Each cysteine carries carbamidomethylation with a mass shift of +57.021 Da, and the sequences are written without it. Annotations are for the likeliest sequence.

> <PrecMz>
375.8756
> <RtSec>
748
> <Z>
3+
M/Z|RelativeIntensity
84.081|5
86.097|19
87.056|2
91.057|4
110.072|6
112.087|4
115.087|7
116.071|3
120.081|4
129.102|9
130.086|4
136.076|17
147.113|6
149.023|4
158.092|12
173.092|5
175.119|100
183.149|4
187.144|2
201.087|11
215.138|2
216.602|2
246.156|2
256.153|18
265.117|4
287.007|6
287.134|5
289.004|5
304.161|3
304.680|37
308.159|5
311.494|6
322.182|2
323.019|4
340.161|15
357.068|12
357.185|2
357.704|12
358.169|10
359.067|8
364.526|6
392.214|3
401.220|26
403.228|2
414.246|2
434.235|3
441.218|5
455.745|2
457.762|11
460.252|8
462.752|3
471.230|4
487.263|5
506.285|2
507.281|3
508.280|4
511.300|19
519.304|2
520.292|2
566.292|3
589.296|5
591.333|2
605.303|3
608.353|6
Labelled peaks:
175.119 → y1
401.220 → y8 2+
86.097 → L/I immonium
158.092 → y1-NH3
357.704 → y7 2+
457.762 → y9 2+
487.263 → y5
308.159 → b3-NH3
112.087 → R-NH3 immonium
392.214 → y8-H2O 2+
87.056 → a1
322.182 → y6 2+
506.285 → y10 2+
First choice: NPISARPGGTR
ID confidence: confident, 99%
Modifications: none
Elemental formula: C46H80N18O15
Monoisotopic mass: 1124.6051 Da
Precursor mass error: -0.1 ppm
Bonds covered: 7 of 10
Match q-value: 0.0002
Residues whose order the peaks leave open: P7-T10

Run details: The sample under study is from Frankia alni ACN14a. Sample conditions: strain: ACN14a. Protein digestion was performed with trypsin. Analysis was carried out on Q Exactive.